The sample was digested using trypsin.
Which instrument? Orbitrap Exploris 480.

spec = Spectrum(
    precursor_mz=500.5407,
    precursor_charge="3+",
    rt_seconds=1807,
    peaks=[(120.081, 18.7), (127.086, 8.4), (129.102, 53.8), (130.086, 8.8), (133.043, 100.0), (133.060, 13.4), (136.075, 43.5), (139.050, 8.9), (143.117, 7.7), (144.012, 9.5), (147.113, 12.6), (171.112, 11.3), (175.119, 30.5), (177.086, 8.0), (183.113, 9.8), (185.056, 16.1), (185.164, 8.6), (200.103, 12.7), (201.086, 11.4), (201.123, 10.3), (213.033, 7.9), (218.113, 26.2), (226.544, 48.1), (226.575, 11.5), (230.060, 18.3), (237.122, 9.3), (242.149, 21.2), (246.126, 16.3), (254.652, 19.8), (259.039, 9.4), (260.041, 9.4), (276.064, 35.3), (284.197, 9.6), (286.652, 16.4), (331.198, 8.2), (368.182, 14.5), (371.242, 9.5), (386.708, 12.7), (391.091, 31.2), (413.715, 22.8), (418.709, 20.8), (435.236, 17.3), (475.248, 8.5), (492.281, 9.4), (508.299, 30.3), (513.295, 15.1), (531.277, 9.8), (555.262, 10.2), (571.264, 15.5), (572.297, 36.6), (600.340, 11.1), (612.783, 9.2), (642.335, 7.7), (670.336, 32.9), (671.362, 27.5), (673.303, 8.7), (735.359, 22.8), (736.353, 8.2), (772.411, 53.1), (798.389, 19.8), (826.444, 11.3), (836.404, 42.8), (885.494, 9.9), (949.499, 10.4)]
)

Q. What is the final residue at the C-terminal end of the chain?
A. R = arginine.

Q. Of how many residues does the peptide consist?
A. The peptide has 11 residues.

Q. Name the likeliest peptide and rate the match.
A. C[Carbamidomethyl]DDC[Carbamidomethyl]ITYHM[Oxidation]IR
How sure: 0.99

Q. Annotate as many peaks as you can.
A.
175.12 y1
435.24 y3
572.30 y4
286.65 y4(2+)
735.36 y5
368.18 y5(2+)
836.40 y6
418.71 y6(2+)
949.50 y7
475.25 y7(2+)
555.26 y8(2+)
612.78 y9(2+)
276.06 b2
391.09 b3
371.24 y3-CH4SO
508.30 y4-CH4SO
254.65 y4-CH4SO(2+)
671.36 y5-CH4SO
772.41 y6-CH4SO
386.71 y6-CH4SO(2+)
885.49 y7-CH4SO
133.04 a1
136.08 imm. Y

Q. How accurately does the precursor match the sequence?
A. Error 0.0 ppm vs. calculated m/z 500.5407.